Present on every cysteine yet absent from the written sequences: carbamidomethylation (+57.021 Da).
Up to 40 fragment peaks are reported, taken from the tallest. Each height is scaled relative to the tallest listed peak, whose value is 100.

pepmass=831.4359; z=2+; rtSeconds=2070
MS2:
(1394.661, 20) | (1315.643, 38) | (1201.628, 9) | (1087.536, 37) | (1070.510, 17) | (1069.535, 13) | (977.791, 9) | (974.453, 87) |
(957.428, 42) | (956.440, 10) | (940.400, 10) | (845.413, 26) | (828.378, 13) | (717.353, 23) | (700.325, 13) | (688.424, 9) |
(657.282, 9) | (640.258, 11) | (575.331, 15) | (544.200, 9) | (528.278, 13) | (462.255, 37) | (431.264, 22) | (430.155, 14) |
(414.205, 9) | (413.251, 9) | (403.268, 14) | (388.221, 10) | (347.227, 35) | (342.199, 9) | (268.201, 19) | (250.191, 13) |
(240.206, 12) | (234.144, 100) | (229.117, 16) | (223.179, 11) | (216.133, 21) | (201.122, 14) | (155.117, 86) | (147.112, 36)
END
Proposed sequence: (+26)-KLYNGDQELIDISK - high
Modifications: an acetaldehyde adduct on the N-terminus
Calculated mass: 1660.8672 Da
Explained intensity: 92%
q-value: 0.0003
Taxon: Flavobacterium johnsoniae
Peaks accounted for:
m/z 234.144: y2+
m/z 974.453: b8+
m/z 155.117: b1+
m/z 957.428: b8-NH3+
m/z 1315.643: b11+
m/z 462.255: y4+
m/z 1087.536: b9+
m/z 147.112: y1+
m/z 347.227: y3+
m/z 845.413: b7+
m/z 717.353: b6+
m/z 431.264: b3+
m/z 216.133: y2-H2O+
m/z 1394.661: y12+
m/z 268.201: b2+
m/z 1070.510: b9-NH3+
m/z 229.117: internal ID
m/z 575.331: y5+
m/z 403.268: a3+
m/z 201.122: internal IS
m/z 430.155: internal GDQE
m/z 700.325: b6-NH3+
m/z 828.378: b7-NH3+
m/z 1069.535: b9-H2O+
m/z 528.278: b4-NH3+
m/z 250.191: b2-H2O+
m/z 240.206: a2+
m/z 956.440: b8-H2O+
m/z 342.199: internal LID
m/z 413.251: b3-H2O+
m/z 688.424: y6+
m/z 414.205: b7-H2O++

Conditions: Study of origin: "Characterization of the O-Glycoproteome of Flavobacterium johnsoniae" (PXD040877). The material is from Flavobacterium johnsoniae UW101. Sample conditions: strain: UW101; material: soluble fraction; extract: SDS-PAGE gel bands, trypsin digest. Proteins were digested with trypsin. Measured on Orbitrap Fusion Lumos.